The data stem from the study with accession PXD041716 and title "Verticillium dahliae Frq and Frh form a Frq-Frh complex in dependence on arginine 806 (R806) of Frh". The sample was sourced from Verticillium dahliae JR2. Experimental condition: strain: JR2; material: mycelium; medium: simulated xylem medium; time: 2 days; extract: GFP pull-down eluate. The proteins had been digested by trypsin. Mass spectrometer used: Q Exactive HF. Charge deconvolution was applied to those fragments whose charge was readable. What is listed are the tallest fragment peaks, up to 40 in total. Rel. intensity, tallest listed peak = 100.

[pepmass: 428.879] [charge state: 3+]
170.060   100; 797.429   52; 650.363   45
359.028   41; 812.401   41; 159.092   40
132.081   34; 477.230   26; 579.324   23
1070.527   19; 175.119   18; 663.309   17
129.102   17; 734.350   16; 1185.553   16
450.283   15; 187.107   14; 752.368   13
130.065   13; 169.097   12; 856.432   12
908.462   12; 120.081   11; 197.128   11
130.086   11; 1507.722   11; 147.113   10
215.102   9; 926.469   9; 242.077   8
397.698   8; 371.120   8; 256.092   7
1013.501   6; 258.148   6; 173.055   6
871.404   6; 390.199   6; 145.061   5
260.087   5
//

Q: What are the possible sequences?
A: VDGSEFAEFKR
Estimated probability: 99%
Could also be: nothing close

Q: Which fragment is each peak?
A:
797.429	y6
650.363	y5
579.324	y4
1070.527	y9
175.119	y1
1185.553	y10
450.283	y3
187.107	a2
908.462	y7-H2O
120.081	imm(F)
215.102	b2
926.469	y7
242.077	internal DGS-H2O
1013.501	y8
260.087	internal DGS

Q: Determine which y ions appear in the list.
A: y1, y3, y4, y5, y6, y7, y8, y9 and y10.

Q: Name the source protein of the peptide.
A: methylcrotonoyl-CoA carboxylase (BJF96_g7895, A0AA44WDG7), residues 393 to 403 (not unique: other genes encoding it, 1).